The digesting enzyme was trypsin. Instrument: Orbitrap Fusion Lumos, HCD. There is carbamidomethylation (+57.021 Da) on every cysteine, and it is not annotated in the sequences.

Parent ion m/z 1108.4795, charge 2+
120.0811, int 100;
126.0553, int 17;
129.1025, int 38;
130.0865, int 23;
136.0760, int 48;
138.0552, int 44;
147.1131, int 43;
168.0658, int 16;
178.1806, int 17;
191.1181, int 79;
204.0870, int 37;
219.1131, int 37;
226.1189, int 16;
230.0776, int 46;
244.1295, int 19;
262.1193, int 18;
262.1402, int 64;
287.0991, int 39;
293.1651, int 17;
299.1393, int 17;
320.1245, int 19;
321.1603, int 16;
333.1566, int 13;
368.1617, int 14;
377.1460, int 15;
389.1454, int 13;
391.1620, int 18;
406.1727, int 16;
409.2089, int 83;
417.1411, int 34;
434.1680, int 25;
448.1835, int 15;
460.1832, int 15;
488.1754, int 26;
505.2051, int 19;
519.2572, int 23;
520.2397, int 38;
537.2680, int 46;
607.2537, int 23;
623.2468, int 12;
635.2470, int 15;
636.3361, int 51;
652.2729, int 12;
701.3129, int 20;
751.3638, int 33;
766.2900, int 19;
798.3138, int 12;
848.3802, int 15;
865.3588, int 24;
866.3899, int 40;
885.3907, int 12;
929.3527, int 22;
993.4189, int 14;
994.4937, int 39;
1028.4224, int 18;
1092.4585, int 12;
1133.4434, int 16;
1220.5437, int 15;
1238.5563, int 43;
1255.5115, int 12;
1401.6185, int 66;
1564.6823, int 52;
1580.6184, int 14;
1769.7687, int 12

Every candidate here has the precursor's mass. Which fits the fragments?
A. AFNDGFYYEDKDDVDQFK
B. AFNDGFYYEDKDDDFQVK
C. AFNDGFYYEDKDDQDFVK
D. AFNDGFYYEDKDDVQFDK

The peptide is AFNDGFYYEDKDDVQFDK (D).

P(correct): 99%
Assignments: 120.08 -> imm F, 409.21 -> y3, 191.12 -> a2, 1401.62 -> y11, 262.14 -> y2, 1564.68 -> y12, 636.34 -> y5, 136.08 -> imm Y, 230.08 -> internal ND, 537.27 -> y4, 1238.56 -> y10, 147.11 -> y1, 866.39 -> y7, 287.10 -> internal NDG, 994.49 -> y8, 129.10 -> y1-H2O, 520.24 -> y4-NH3, 219.11 -> b2, 751.36 -> y6, 488.18 -> b5-NH3, 434.17 -> internal FNDG, 130.09 -> y1-NH3, 519.26 -> y4-H2O, 701.31 -> y11++, 244.13 -> y2-H2O, 505.21 -> b5, 320.12 -> internal DGF, 391.16 -> internal QFD, 262.12 -> internal FN, 1220.54 -> y10-H2O, 848.38 -> y7-H2O, 448.18 -> b4, 377.15 -> internal FND, 635.25 -> b6-NH3, 368.16 -> internal GFY, 1580.62 -> b13, 333.16 -> b3, 798.31 -> b7-NH3, 652.27 -> b6